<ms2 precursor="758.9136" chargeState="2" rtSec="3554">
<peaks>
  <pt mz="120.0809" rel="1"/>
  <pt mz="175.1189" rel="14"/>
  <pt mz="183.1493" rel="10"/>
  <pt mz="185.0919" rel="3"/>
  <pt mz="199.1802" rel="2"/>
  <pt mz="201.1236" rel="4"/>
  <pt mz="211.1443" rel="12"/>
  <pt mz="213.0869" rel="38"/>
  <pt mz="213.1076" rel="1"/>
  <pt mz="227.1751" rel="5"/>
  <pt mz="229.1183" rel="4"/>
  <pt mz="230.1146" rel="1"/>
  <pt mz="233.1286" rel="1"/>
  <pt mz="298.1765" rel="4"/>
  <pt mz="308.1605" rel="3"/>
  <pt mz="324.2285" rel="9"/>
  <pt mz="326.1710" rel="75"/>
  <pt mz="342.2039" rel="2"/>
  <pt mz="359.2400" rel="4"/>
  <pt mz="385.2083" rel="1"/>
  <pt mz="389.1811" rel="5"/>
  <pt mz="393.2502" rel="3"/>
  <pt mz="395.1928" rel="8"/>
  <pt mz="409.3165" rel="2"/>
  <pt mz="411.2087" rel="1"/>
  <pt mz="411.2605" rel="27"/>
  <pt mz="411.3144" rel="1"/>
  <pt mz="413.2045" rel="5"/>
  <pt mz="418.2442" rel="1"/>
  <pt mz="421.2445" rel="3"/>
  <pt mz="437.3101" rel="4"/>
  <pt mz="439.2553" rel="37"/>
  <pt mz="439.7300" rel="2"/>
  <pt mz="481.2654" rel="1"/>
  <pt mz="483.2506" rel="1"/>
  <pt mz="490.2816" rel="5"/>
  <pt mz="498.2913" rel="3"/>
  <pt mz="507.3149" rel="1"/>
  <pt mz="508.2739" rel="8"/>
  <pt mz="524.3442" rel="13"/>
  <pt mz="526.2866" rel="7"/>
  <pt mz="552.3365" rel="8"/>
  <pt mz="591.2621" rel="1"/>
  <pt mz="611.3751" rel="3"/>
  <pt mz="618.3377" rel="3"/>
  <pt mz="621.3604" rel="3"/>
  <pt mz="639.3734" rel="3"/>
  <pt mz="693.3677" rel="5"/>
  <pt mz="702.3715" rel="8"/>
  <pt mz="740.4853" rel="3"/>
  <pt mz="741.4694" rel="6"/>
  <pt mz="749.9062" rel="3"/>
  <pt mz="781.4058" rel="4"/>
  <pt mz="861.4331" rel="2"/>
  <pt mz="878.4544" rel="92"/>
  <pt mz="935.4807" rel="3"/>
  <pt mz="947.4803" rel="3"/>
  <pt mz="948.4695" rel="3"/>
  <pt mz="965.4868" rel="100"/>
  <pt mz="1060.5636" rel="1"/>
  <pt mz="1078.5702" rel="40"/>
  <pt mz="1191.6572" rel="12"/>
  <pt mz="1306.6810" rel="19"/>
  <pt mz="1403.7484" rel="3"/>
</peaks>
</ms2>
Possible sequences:
  LPDLLSPYQMAIR 99%
Calculated monoisotopic mass: 1515.8119 Da | Bonds covered: 11 of 12 | Precursor neutral mass: 1515.813 Da
Explained peaks: 175.1189 is y1; 183.1493 is a2; 185.0919 is internal SP; 199.1802 is internal LL-CO; 201.1236 is internal LS; 211.1443 is b2; 213.0869 is internal PD; 227.1751 is internal LL; 229.1183 is internal DL; 298.1765 is a3; 308.1605 is b3-H2O; 326.1710 is b3; 342.2039 is internal DLL; 359.2400 is y3; 389.1811 is internal PYQ; 411.2605 is a4; 421.2445 is b4-H2O; 439.2553 is b4; 439.7300 is y7 2+; 483.2506 is y8 2+; 490.2816 is y4; 524.3442 is a5; 526.2866 is internal PDLLS; 552.3365 is b5; 591.2621 is internal PYQMA; 611.3751 is a6; 618.3377 is y5; 621.3604 is b6-H2O; 639.3734 is b6; 693.3677 is y12-H2O 2+; 702.3715 is y12 2+; 749.9062 is p-H2O 2+; 781.4058 is y6; 861.4331 is y7-NH3; 878.4544 is y7; 947.4803 is y8-H2O; 948.4695 is y8-NH3; 965.4868 is y8; 1060.5636 is y9-H2O; 1078.5702 is y9; 1191.6572 is y10; 1306.6810 is y11

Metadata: The sample derives from Homo sapiens. Method used for fragmentation: HCD.